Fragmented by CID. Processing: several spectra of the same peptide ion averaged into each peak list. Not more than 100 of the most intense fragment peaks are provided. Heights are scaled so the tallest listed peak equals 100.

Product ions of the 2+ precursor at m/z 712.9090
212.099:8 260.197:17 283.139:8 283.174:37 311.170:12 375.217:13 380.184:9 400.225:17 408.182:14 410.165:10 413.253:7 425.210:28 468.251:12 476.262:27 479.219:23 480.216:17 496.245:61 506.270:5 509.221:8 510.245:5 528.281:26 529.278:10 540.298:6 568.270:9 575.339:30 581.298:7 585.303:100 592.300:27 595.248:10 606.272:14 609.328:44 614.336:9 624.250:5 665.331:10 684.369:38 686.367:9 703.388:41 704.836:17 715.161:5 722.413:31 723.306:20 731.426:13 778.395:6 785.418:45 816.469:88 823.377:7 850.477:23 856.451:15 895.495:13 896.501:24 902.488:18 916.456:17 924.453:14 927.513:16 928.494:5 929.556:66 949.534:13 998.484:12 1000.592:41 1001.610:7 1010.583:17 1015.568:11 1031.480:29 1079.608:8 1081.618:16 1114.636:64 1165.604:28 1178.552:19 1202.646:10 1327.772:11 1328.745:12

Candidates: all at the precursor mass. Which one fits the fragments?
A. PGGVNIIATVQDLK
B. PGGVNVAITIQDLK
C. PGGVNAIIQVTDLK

C
Matching b and y ions: 11 for A, 9 for B and 18 for C.

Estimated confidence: near certain, 99%
Interpreted peaks: 212.10 b3, 260.20 y2, 283.17 a4, 311.17 b4, 375.22 y3, 400.23 y7-NH3(2+), 408.18 b5-NH3, 425.21 b5, 468.25 a6, 476.26 y4, 479.22 b6-NH3, 496.25 b6, 575.34 y5, 592.30 b7-NH3, 609.33 b7, 686.37 y6-NH3, 703.39 y6, 722.41 b8, 816.47 y7, 850.48 b9, 929.56 y8, 949.53 b10, 1000.59 y9, 1001.61 y9 isotope, 1114.64 y10, 1165.60 b12